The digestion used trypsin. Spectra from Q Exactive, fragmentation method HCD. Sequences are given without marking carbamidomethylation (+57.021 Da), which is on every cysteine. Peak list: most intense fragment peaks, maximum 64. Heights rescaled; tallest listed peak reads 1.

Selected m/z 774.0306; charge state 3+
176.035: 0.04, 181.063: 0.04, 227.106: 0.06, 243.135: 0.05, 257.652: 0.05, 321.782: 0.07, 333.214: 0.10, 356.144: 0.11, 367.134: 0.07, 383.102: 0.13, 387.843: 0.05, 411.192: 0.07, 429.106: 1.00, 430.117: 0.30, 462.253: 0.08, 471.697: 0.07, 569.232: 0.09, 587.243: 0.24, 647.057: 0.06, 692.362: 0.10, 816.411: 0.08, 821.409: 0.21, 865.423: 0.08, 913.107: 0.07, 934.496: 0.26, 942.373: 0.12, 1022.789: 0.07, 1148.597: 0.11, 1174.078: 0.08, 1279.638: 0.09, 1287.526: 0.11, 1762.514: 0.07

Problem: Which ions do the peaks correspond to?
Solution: 333.214 is y3, 356.144 is internal PEE, 462.253 is y4, 569.232 is b5-18, 587.243 is b5, 692.362 is y6, 821.409 is y7, 934.496 is y8, 942.373 is b8, 1148.597 is y10, 1279.638 is y11, 1287.526 is b11

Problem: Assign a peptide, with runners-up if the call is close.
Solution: QQDSQPEEVMDVLEMVESVK
Assignment confidence: 99%

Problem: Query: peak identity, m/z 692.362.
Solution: m/z: 692.362 | Ion: y6 | Description: the last 6 residues (MVESVK), charge 1+

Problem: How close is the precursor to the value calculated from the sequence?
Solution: With a calculated m/z of 774.0276, the error comes to +3.9 ppm.

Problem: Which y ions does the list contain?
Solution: y3, y4, y6, y7, y8, y10 and y11.

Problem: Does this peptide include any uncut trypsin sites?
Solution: It has none.